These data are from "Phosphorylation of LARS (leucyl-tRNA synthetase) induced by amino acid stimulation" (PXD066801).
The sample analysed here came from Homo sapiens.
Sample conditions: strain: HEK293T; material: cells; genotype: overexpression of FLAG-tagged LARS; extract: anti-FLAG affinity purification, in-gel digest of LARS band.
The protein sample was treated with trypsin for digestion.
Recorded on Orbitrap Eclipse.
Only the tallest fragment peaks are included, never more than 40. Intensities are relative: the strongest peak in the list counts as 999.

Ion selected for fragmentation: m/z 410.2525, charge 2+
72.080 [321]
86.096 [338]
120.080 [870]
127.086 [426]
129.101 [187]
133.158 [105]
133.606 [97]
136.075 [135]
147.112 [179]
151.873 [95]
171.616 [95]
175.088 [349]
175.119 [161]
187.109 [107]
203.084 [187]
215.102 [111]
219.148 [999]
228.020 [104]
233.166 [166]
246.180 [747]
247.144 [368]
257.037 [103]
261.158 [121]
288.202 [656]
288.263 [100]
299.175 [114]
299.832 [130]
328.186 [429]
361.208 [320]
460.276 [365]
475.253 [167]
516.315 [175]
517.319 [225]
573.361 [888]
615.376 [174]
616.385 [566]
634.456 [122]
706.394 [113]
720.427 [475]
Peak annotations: y1 +K at 147.112, y2 +V at 246.180, y3 +D at 361.208, y4 +V at 460.276, y5 +I at 573.361, y6 +F at 720.427, b2 +VF at 247.144, y1-H2O at 129.101, a2 at 219.148, int(VD-CO) at 187.109, int(VD) at 215.102, int(FI-CO) at 233.166, int(FI) at 261.158, int(IVD) at 328.186, int(FIVD) at 475.253, Imm-V at 72.080, Imm-L/I at 86.096, Imm-F at 120.080
Call: VFIVDVK
Estimated probability: 0.99
Modifications: none; Elemental formula: C40H66N8O10; Theoretical neutral mass: 818.4902 Da; Precursor error: +0.3 ppm; Share of listed intensity explained: 63%; Backbone bonds with an ion: 6 of 6; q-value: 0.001; Precursor neutral mass: 818.490 Da; Peptide ends: one end was not made by the enzyme; Order not fixed by the main ion series: none